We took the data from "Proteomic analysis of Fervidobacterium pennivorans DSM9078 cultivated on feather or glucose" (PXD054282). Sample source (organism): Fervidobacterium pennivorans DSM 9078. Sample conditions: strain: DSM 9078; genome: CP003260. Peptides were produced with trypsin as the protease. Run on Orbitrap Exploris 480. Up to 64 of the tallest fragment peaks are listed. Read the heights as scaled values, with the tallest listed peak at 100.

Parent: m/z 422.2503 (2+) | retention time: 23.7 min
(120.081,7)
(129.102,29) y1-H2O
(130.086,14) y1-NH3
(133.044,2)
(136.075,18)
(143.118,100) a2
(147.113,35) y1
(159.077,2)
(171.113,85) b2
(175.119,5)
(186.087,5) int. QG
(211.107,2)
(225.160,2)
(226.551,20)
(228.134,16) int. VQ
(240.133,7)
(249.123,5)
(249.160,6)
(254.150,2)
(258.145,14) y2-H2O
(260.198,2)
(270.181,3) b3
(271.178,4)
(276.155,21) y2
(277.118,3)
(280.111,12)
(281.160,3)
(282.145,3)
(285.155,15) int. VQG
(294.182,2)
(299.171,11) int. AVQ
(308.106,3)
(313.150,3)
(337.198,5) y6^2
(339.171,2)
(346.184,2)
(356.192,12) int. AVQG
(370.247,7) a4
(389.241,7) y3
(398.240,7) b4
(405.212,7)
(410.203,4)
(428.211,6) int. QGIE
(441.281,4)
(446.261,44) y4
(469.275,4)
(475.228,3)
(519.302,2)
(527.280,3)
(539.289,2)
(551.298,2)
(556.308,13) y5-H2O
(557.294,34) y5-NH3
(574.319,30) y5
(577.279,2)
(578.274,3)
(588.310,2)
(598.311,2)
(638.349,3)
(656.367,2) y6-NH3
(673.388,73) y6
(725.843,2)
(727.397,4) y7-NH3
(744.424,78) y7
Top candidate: VAVQGIEK
Reliability: near certain, 99%
Modified residues: none
Chemical formula: C37H66N10O12
Calculated monoisotopic mass: 842.4862 Da
Protein: Phosphate acyltransferase (plsX, H9UCB5)
Location: 312-319
Species: Fervidobacterium pennivorans
Precursor neutral mass: 842.486 Da
Residues whose order the peaks leave open: none